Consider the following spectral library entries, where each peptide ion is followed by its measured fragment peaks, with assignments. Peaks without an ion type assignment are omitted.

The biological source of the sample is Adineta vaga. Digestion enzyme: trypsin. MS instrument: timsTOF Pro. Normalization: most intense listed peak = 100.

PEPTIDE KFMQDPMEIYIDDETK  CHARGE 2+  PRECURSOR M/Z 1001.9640
1396.671 14 b11
1353.637 13 y11
1256.564 7 y10
1125.530 8 y9
1120.513 11 b9
1007.429 10 b8
993.448 76 precursor-NH3++
992.956 16 precursor-H2O++
979.478 8 y8-NH3
979.440 12 a8
883.407 48 y7
878.391 10 b7
720.344 22 y6
650.295 100 b5
632.288 7 b5-H2O
607.256 38 y5
535.272 8 b4
517.259 8 b4-H2O
492.236 15 y4
474.211 9 y4-H2O
375.134 9 internal MQD
Conf.: 99%

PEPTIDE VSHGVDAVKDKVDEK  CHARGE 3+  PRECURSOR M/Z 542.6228
1302.694 6 y12
1146.598 10 y10
1031.573 5 y9
893.485 5 b9
861.470 61 y7
843.462 9 y7-H2O
765.391 36 b8
763.896 37 y14++
740.378 7 b14++
737.390 12 a8
733.374 95 y6
720.382 63 y13++
715.359 23 y6-H2O
711.872 6 y13-NH3++
675.855 59 b13++
666.320 71 b7
651.850 100 y12++
648.318 16 b7-H2O
642.843 13 y12-H2O++
638.323 24 a7
623.342 11 y11++
618.347 39 y5
600.338 6 y5-H2O
595.283 56 b6
573.805 8 y10++
568.809 16 b11++
565.297 5 y10-NH3++
536.617 21 precursor-H2O+++
516.292 18 y9++
509.600 91 y14+++
504.760 11 b10++
490.252 22 y4
480.590 78 y13+++
480.256 15 b5
472.244 9 y4-H2O
471.293 10 internal VKDK
431.239 19 y7++
414.235 7 internal DAVK
409.184 20 internal HGVD
391.185 23 y3
381.188 24 b4
367.192 6 y6++
343.198 13 internal VKD
324.167 8 b3
306.155 14 b3-H2O
294.156 7 internal HGV
276.155 26 y2
272.125 8 internal GVD
258.146 29 y2-H2O
225.098 5 internal SH
Conf.: 99%

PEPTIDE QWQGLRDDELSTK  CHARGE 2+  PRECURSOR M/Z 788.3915
1328.626 4 b11
1241.598 6 b10
1133.583 8 y10
1128.510 5 b9
999.470 7 b8
982.433 3 b8-NH3
884.431 5 b7
779.881 100 precursor-NH3++
779.386 51 precursor-H2O++
752.389 4 b6-NH3
692.358 3 y6
656.305 5 b11-NH3++
631.324 4 y11++
612.295 4 b10-H2O++
577.319 14 y5
448.276 12 y4
443.208 10 b3
426.174 4 b3-NH3
335.192 10 y3
315.147 8 b2
Conf.: 99%

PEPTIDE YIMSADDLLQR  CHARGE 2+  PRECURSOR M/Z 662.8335
1161.596 6 y10
1048.508 100 y9
1030.498 4 y9-H2O
917.470 84 y8
899.457 3 y8-H2O
830.437 40 y7
759.403 30 y6
644.374 22 y5
572.298 3 y10-H2O++
548.249 5 b5-H2O
529.349 29 y4
524.757 3 y9++
416.263 5 y3
303.174 5 y2
277.155 24 b2
249.160 39 a2
Conf.: 99%

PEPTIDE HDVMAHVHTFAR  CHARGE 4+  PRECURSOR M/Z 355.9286
730.400 56 y6
712.387 15 y6-H2O
673.289 7 b6-H2O
631.329 87 y5
554.236 45 b5
526.245 8 a5
494.273 48 y4
483.203 10 b4
477.243 6 y4-NH3
434.239 8 y7++
393.225 40 y3
386.185 5 internal HTF
375.215 7 y3-H2O
352.162 100 b3
334.150 35 b3-H2O
253.093 41 b2
246.157 21 y2
209.103 6 internal AH
Conf.: 99%